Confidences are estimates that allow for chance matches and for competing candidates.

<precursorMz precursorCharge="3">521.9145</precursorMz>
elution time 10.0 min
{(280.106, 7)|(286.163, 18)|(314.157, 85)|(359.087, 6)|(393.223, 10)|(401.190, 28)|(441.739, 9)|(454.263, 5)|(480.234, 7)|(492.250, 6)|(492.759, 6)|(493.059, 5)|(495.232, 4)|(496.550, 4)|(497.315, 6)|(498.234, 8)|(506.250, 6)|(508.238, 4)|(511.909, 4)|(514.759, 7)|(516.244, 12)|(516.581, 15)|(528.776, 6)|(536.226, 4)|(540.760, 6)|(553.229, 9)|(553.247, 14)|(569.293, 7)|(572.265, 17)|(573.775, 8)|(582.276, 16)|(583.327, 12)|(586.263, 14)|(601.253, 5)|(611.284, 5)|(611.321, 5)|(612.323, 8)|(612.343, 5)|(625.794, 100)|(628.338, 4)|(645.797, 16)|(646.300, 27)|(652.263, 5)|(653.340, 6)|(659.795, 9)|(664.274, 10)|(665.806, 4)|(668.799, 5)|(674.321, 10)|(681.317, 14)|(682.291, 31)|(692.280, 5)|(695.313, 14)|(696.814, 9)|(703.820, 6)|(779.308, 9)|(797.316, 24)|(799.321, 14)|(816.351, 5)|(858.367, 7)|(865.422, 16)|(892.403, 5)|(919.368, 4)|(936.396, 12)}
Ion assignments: nothing assigned
Shortlist: none found
Observed mass: 1562.722 Da

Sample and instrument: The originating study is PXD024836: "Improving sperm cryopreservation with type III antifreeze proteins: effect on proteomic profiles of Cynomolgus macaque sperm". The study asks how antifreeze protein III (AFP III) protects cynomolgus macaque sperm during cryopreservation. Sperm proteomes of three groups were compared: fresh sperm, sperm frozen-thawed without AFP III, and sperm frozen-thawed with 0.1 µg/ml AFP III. Recorded for this sample: organism: Macaca fascicularis; material: sperm. Digestion was done with trypsin. The spectra were recorded on timsTOF Pro.